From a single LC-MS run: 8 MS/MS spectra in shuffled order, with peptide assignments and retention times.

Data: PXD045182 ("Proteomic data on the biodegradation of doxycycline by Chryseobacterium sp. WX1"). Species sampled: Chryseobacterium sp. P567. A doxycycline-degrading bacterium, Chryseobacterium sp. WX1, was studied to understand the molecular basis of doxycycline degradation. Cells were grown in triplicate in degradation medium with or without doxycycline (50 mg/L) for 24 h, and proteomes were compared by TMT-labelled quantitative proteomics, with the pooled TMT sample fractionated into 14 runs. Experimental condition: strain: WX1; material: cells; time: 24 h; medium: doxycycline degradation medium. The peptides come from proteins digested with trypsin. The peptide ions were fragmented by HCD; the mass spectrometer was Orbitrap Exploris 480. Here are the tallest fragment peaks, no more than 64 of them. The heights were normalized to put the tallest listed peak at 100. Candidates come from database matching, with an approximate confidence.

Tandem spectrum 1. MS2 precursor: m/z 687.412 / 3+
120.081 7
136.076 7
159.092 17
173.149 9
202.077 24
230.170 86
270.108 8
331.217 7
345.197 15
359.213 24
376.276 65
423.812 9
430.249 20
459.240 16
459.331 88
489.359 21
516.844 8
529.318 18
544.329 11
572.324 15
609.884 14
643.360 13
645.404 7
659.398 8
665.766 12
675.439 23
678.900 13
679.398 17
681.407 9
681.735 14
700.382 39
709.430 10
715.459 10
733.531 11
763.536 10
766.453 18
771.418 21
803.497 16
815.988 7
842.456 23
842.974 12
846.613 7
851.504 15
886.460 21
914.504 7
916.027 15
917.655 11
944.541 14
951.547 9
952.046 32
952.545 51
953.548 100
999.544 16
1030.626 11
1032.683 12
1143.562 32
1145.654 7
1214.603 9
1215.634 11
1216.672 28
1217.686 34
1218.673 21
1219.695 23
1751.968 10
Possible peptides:
1. (tmt)-EAVNGAAWDALK(tmt)K(tmt), 99%
Peak identities:
120.081 7 unassigned
136.076 7 unassigned
159.092 17 imm W
173.149 9 unassigned
202.077 24 unassigned
230.170 86 tag ion
270.108 8 unassigned
331.217 7 a1
345.197 15 unassigned
359.213 24 b1
376.276 65 y1
423.812 9 y3^2
430.249 20 b2
459.240 16 unassigned
459.331 88 y4^2
489.359 21 unassigned
516.844 8 y5^2
529.318 18 b3
544.329 11 y11^3
572.324 15 unassigned
609.884 14 y6^2
643.360 13 b4
645.404 7 y7^2
659.398 8 unassigned
665.766 12 unassigned
675.439 23 unassigned
678.900 13 unassigned
679.398 17 unassigned
681.407 9 prec-H2O^3
681.735 14 prec-NH3^3
700.382 39 b5
709.430 10 y9^2
715.459 10 unassigned
733.531 11 y2
763.536 10 unassigned
766.453 18 y10^2
771.418 21 b6
803.497 16 unassigned
815.988 7 y11^2
842.456 23 b7
842.974 12 b12^2
846.613 7 y3
851.504 15 y12^2
886.460 21 unassigned
914.504 7 unassigned
916.027 15 unassigned
917.655 11 y4
944.541 14 unassigned
951.547 9 unassigned
952.046 32 unassigned
952.545 51 unassigned
953.548 100 unassigned
999.544 16 unassigned
1030.626 11 unassigned
1032.683 12 y5
1143.562 32 b9
1145.654 7 unassigned
1214.603 9 b10
1215.634 11 unassigned
1216.672 28 unassigned
1217.686 34 unassigned
1218.673 21 unassigned
1219.695 23 unassigned
1751.968 10 unassigned
RT: 33.1 min

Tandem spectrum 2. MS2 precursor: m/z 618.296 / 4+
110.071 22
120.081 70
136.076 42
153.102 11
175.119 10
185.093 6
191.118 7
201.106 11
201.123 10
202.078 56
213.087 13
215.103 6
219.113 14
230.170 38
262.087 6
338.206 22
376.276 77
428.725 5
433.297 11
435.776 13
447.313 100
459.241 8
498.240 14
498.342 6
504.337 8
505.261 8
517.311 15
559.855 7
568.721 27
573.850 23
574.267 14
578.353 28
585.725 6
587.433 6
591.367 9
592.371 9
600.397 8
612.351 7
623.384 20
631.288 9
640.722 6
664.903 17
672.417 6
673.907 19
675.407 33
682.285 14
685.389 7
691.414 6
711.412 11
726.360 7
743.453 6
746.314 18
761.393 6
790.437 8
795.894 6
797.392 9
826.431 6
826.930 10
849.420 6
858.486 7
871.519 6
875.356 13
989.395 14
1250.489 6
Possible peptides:
1. (tmt)-DNN(deam)GDENM(ox)NIFAVDPMAK(tmt), 98%
Peak identities:
110.071 22 unassigned
120.081 70 imm F
136.076 42 unassigned
153.102 11 unassigned
175.119 10 unassigned
185.093 6 internal DP-CO
191.118 7 internal FA-CO
201.106 11 unassigned
201.123 10 unassigned
202.078 56 unassigned
213.087 13 internal DP
215.103 6 internal VD
219.113 14 internal FA
230.170 38 tag ion
262.087 6 internal NM(ox)
338.206 22 y4^2
376.276 77 y1
428.725 5 unassigned
433.297 11 unassigned
435.776 13 unassigned
447.313 100 y2
459.241 8 b2
498.240 14 unassigned
498.342 6 unassigned
504.337 8 unassigned
505.261 8 unassigned
517.311 15 unassigned
559.855 7 unassigned
568.721 27 unassigned
573.850 23 unassigned
574.267 14 b3
578.353 28 y3
585.725 6 unassigned
587.433 6 unassigned
591.367 9 unassigned
592.371 9 unassigned
600.397 8 unassigned
612.351 7 unassigned
623.384 20 unassigned
631.288 9 b4
640.722 6 unassigned
664.903 17 unassigned
672.417 6 unassigned
673.907 19 unassigned
675.407 33 y4
682.285 14 unassigned
685.389 7 unassigned
691.414 6 unassigned
711.412 11 unassigned
726.360 7 unassigned
743.453 6 unassigned
746.314 18 b5
761.393 6 unassigned
790.437 8 y5
795.894 6 unassigned
797.392 9 unassigned
826.431 6 unassigned
826.930 10 unassigned
849.420 6 unassigned
858.486 7 unassigned
871.519 6 unassigned
875.356 13 b6
989.395 14 b7
1250.489 6 b9
RT: 36.9 min

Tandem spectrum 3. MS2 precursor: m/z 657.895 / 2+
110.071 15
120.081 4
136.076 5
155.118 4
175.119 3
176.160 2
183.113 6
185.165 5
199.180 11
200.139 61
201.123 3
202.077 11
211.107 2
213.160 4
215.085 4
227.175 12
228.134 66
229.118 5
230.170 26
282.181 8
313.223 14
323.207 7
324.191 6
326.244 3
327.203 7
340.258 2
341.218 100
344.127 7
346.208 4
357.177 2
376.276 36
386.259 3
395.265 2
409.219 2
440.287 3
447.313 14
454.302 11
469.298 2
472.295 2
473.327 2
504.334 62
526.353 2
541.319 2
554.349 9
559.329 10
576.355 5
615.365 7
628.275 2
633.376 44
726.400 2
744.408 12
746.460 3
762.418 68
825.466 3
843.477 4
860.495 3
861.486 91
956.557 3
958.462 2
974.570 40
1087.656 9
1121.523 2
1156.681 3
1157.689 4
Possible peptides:
1. NLLIVEEGAK(tmt), 99%
Peak identities:
110.071 15 unassigned
120.081 4 unassigned
136.076 5 unassigned
155.118 4 unassigned
175.119 3 unassigned
176.160 2 unassigned
183.113 6 unassigned
185.165 5 internal IV-CO
199.180 11 internal LL-CO
200.139 61 a2
201.123 3 internal VE-CO
202.077 11 unassigned
211.107 2 b2-NH3
213.160 4 internal IV
215.085 4 unassigned
227.175 12 internal LL
228.134 66 b2
229.118 5 internal VE
230.170 26 tag ion
282.181 8 unassigned
313.223 14 a3
323.207 7 b3-H2O
324.191 6 b3-NH3
326.244 3 internal LIV
327.203 7 unassigned
340.258 2 internal LLI
341.218 100 b3
344.127 7 unassigned
346.208 4 unassigned
357.177 2 unassigned
376.276 36 y1
386.259 3 unassigned
395.265 2 unassigned
409.219 2 unassigned
440.287 3 unassigned
447.313 14 y2
454.302 11 b4
469.298 2 unassigned
472.295 2 unassigned
473.327 2 unassigned
504.334 62 y3
526.353 2 unassigned
541.319 2 unassigned
554.349 9 unassigned
559.329 10 unassigned
576.355 5 unassigned
615.365 7 y4-H2O
628.275 2 unassigned
633.376 44 y4
726.400 2 unassigned
744.408 12 y5-H2O
746.460 3 unassigned
762.418 68 y5
825.466 3 unassigned
843.477 4 y6-H2O
860.495 3 unassigned
861.486 91 y6
956.557 3 y7-H2O
958.462 2 unassigned
974.570 40 y7
1087.656 9 y8
1121.523 2 unassigned
1156.681 3 unassigned
1157.689 4 unassigned
RT: 29.7 min

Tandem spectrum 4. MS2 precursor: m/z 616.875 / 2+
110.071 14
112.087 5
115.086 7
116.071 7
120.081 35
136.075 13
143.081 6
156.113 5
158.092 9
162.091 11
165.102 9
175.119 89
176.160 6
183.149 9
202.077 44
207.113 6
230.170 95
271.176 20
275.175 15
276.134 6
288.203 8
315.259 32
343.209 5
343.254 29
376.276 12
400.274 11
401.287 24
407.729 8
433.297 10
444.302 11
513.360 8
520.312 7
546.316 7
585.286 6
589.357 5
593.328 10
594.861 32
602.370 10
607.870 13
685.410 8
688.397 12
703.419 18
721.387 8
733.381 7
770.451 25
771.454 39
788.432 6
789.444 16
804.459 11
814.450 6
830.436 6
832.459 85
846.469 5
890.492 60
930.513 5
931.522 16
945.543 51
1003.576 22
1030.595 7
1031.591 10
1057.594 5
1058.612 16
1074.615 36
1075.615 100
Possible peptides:
1. (tmt)-ITTGTELIR, 99%
Peak identities:
110.071 14 unassigned
112.087 5 imm R-NH3
115.086 7 unassigned
116.071 7 unassigned
120.081 35 unassigned
136.075 13 unassigned
143.081 6 unassigned
156.113 5 unassigned
158.092 9 y1-NH3
162.091 11 unassigned
165.102 9 unassigned
175.119 89 y1
176.160 6 unassigned
183.149 9 unassigned
202.077 44 unassigned
207.113 6 unassigned
230.170 95 tag ion
271.176 20 y2-NH3
275.175 15 unassigned
276.134 6 unassigned
288.203 8 y2
315.259 32 a1
343.209 5 unassigned
343.254 29 b1
376.276 12 unassigned
400.274 11 unassigned
401.287 24 y3
407.729 8 unassigned
433.297 10 unassigned
444.302 11 b2
513.360 8 unassigned
520.312 7 unassigned
546.316 7 unassigned
585.286 6 unassigned
589.357 5 unassigned
593.328 10 unassigned
594.861 32 unassigned
602.370 10 b4
607.870 13 prec-H2O^2
685.410 8 b5-H2O
688.397 12 y6
703.419 18 b5
721.387 8 unassigned
733.381 7 unassigned
770.451 25 unassigned
771.454 39 unassigned
788.432 6 unassigned
789.444 16 y7
804.459 11 a6
814.450 6 b6-H2O
830.436 6 unassigned
832.459 85 b6
846.469 5 unassigned
890.492 60 y8
930.513 5 unassigned
931.522 16 unassigned
945.543 51 b7
1003.576 22 unassigned
1030.595 7 unassigned
1031.591 10 unassigned
1057.594 5 unassigned
1058.612 16 unassigned
1074.615 36 unassigned
1075.615 100 unassigned
RT: 27.7 min

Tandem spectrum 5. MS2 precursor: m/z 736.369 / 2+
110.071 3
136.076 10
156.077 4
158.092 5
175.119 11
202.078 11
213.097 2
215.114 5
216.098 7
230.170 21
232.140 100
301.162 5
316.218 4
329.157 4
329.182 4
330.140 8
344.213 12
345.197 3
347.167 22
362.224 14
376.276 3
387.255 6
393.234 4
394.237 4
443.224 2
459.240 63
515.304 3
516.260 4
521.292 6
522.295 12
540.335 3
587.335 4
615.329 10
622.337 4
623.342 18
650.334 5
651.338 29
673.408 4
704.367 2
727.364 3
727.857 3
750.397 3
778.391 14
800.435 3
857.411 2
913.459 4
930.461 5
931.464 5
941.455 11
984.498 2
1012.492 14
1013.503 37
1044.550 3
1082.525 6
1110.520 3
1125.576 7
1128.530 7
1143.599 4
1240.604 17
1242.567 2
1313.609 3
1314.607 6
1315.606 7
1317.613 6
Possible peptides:
1. (tmt)-NN(deam)GVYYALN(deam)GR, 99%
Peak identities:
110.071 3 unassigned
136.076 10 imm Y
156.077 4 unassigned
158.092 5 y1-NH3
175.119 11 y1
202.078 11 unassigned
213.097 2 unassigned
215.114 5 y2-NH3
216.098 7 unassigned
230.170 21 tag ion
232.140 100 y2
301.162 5 unassigned
316.218 4 a1
329.157 4 y3-H2O
329.182 4 unassigned
330.140 8 y3-NH3
344.213 12 b1
345.197 3 unassigned
347.167 22 y3
362.224 14 unassigned
376.276 3 unassigned
387.255 6 unassigned
393.234 4 unassigned
394.237 4 unassigned
443.224 2 y4-NH3
459.240 63 b2
515.304 3 unassigned
516.260 4 b3
521.292 6 unassigned
522.295 12 unassigned
540.335 3 unassigned
587.335 4 a4
615.329 10 b4
622.337 4 unassigned
623.342 18 unassigned
650.334 5 unassigned
651.338 29 unassigned
673.408 4 unassigned
704.367 2 unassigned
727.364 3 prec-H2O^2
727.857 3 prec-NH3^2
750.397 3 a5
778.391 14 b5
800.435 3 unassigned
857.411 2 y7
913.459 4 a6
930.461 5 unassigned
931.464 5 unassigned
941.455 11 b6
984.498 2 a7
1012.492 14 b7
1013.503 37 y9
1044.550 3 unassigned
1082.525 6 unassigned
1110.520 3 unassigned
1125.576 7 b8
1128.530 7 y10
1143.599 4 unassigned
1240.604 17 b9
1242.567 2 unassigned
1313.609 3 unassigned
1314.607 6 unassigned
1315.606 7 unassigned
1317.613 6 unassigned
RT: 25.7 min

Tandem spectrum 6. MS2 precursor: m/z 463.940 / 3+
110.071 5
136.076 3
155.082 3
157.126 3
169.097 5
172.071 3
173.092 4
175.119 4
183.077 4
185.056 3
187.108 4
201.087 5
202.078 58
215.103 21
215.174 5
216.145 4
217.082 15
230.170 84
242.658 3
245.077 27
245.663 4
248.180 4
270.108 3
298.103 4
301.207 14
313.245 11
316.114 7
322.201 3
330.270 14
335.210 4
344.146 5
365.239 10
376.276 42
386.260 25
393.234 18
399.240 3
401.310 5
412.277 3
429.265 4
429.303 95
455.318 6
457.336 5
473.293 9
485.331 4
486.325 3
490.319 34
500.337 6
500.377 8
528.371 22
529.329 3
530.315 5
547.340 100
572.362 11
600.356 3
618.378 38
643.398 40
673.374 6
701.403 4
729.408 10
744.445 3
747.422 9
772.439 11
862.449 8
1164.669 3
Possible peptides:
1. AK(tmt)VDEAGNK(tmt), 99%
Peak identities:
110.071 5 unassigned
136.076 3 unassigned
155.082 3 unassigned
157.126 3 unassigned
169.097 5 unassigned
172.071 3 internal GN
173.092 4 internal EA-CO
175.119 4 unassigned
183.077 4 internal EA-H2O
185.056 3 unassigned
187.108 4 internal VD-CO
201.087 5 internal EA
202.078 58 unassigned
215.103 21 internal VD
215.174 5 unassigned
216.145 4 unassigned
217.082 15 internal DE-CO
230.170 84 tag ion
242.658 3 unassigned
245.077 27 internal DE
245.663 4 y2^2
248.180 4 unassigned
270.108 3 unassigned
298.103 4 internal DEA-H2O
301.207 14 unassigned
313.245 11 unassigned
316.114 7 internal DEA
322.201 3 b4^2
330.270 14 unassigned
335.210 4 unassigned
344.146 5 internal VDE
365.239 10 unassigned
376.276 42 y1
386.260 25 unassigned
393.234 18 unassigned
399.240 3 unassigned
401.310 5 a2
412.277 3 b2-NH3
429.265 4 unassigned
429.303 95 b2
455.318 6 unassigned
457.336 5 internal K(tmt)V
473.293 9 y2-NH3
485.331 4 unassigned
486.325 3 unassigned
490.319 34 y2
500.337 6 unassigned
500.377 8 a3
528.371 22 b3
529.329 3 y3-H2O
530.315 5 y3-NH3
547.340 100 y3
572.362 11 internal K(tmt)VD
600.356 3 unassigned
618.378 38 y4
643.398 40 b4
673.374 6 unassigned
701.403 4 internal K(tmt)VDE
729.408 10 y5-H2O
744.445 3 a5
747.422 9 y5
772.439 11 b5
862.449 8 y6
1164.669 3 unassigned
RT: 11.4 min

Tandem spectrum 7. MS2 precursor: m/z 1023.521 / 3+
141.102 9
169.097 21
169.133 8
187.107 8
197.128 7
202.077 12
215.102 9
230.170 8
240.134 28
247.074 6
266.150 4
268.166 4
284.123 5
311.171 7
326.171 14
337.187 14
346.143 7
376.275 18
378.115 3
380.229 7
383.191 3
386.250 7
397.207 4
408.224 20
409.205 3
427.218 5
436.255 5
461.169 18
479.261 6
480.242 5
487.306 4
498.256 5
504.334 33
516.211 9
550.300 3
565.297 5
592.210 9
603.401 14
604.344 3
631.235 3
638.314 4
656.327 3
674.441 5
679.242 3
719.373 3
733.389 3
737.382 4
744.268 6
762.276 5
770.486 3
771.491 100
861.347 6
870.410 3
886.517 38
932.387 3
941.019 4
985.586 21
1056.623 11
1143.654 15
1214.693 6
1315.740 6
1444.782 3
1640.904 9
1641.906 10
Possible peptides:
1. DVMDMSTVAAPAPAAPVETASAVDPAVQK(tmt), 99%
Peak identities:
141.102 9 internal AP-CO
169.097 21 internal AP
169.133 8 internal PV-CO
187.107 8 a2
197.128 7 internal PV
202.077 12 unassigned
215.102 9 b2
230.170 8 tag ion
240.134 28 internal AAP
247.074 6 internal MD
266.150 4 internal PAP
268.166 4 internal APV
284.123 5 internal DPA
311.171 7 internal AAPA
326.171 14 internal PVE
337.187 14 internal APAP
346.143 7 b3
376.275 18 y1
378.115 3 internal MDM
380.229 7 unassigned
383.191 3 internal AVDP
386.250 7 y5^2
397.207 4 internal APVE
408.224 20 internal PAPAA
409.205 3 unassigned
427.218 5 internal PVET
436.255 5 internal PAAPV
461.169 18 b4
479.261 6 unassigned
480.242 5 unassigned
487.306 4 y2-NH3
498.256 5 internal PVETA
504.334 33 y2
516.211 9 unassigned
550.300 3 unassigned
565.297 5 internal PAAPVE
592.210 9 b5
603.401 14 y3
604.344 3 unassigned
631.235 3 unassigned
638.314 4 unassigned
656.327 3 unassigned
674.441 5 y4
679.242 3 b6
719.373 3 unassigned
733.389 3 unassigned
737.382 4 unassigned
744.268 6 unassigned
762.276 5 b7-H2O
770.486 3 unassigned
771.491 100 y5
861.347 6 b8-H2O
870.410 3 unassigned
886.517 38 y6
932.387 3 b9-H2O
941.019 4 unassigned
985.586 21 y7
1056.623 11 y8
1143.654 15 y9
1214.693 6 y10
1315.740 6 y11
1444.782 3 y12
1640.904 9 y14
1641.906 10 y14 M+1
RT: 35.5 min

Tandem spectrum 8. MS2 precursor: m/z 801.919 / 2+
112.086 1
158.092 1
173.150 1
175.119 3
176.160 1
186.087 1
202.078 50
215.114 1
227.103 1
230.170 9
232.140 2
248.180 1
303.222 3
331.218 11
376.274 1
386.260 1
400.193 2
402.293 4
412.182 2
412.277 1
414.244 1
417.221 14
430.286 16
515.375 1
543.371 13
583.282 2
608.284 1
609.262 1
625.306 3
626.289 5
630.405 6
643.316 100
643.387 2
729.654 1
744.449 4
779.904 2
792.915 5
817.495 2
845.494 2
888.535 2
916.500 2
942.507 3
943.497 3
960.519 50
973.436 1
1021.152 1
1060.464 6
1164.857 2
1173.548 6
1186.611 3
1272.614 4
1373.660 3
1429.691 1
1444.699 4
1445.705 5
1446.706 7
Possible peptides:
1. (tmt)-TVISNTDPEGQGR, 99%
Peak identities:
112.086 1 imm R-NH3
158.092 1 y1-NH3
173.150 1 unassigned
175.119 3 y1
176.160 1 unassigned
186.087 1 internal GQ
202.078 50 unassigned
215.114 1 y2-NH3
227.103 1 internal PE
230.170 9 tag ion
232.140 2 y2
248.180 1 unassigned
303.222 3 a1
331.218 11 b1
376.274 1 unassigned
386.260 1 unassigned
400.193 2 y4-NH3
402.293 4 a2
412.182 2 internal PEGQ
412.277 1 b2-H2O
414.244 1 unassigned
417.221 14 y4
430.286 16 b2
515.375 1 a3
543.371 13 b3
583.282 2 unassigned
608.284 1 unassigned
609.262 1 unassigned
625.306 3 y6-H2O
626.289 5 y6-NH3
630.405 6 b4
643.316 100 y6
643.387 2 unassigned
729.654 1 unassigned
744.449 4 b5
779.904 2 unassigned
792.915 5 prec-H2O^2
817.495 2 a6
845.494 2 b6
888.535 2 unassigned
916.500 2 unassigned
942.507 3 b7-H2O
943.497 3 b7-NH3
960.519 50 b7
973.436 1 y9
1021.152 1 unassigned
1060.464 6 y10
1164.857 2 unassigned
1173.548 6 y11
1186.611 3 b9
1272.614 4 y12
1373.660 3 unassigned
1429.691 1 unassigned
1444.699 4 unassigned
1445.705 5 unassigned
1446.706 7 unassigned
RT: 17.4 min